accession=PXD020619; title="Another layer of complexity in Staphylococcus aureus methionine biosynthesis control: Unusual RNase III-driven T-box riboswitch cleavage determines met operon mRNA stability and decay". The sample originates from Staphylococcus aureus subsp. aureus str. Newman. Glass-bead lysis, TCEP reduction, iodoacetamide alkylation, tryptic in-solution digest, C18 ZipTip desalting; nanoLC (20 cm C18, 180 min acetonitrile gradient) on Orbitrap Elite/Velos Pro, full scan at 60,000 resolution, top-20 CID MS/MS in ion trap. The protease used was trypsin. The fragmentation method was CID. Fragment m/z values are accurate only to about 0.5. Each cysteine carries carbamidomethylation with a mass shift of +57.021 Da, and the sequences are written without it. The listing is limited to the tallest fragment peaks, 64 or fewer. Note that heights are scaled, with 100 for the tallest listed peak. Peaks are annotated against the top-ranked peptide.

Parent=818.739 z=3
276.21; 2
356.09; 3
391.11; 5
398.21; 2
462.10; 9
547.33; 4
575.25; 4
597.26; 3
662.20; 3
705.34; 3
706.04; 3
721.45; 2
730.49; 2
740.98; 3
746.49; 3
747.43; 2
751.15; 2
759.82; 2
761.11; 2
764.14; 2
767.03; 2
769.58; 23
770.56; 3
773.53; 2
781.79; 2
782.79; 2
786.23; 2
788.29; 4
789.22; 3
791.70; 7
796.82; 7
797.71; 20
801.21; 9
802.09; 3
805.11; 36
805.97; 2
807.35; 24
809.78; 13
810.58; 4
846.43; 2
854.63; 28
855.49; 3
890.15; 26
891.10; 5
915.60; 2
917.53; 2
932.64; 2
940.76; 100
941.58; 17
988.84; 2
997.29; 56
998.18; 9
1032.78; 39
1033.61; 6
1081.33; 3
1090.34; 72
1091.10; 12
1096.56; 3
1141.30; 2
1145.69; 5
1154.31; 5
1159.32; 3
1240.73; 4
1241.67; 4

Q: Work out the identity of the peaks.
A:
705.34 → y12++
740.98 → y13++
805.11 → y15++
854.63 → y16++
890.15 → y17++
940.76 → y18++
997.29 → y19++
1032.78 → y20++
1090.34 → y21++
1154.31 → y22++
276.21 → b2
391.11 → b3
462.10 → b4
575.25 → b5
846.43 → b8
917.53 → b9
769.58 → y6 or y14++

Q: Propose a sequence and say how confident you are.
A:
#1 M[+15.9949]QDAITAVAGASSNTNHPMLRPR, secure

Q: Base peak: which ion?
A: The ion y18++ accounts for m/z 940.76: the last 18 residues (TAVAGASSNTNHPMLRPR), charge 2+.

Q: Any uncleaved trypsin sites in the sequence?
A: Missed cleavages: none.

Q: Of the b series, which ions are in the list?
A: b2, b3, b4, b5, b8 and b9.

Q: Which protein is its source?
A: ATP synthase gamma chain (atpG, A6QIU8), residues 49 to 71.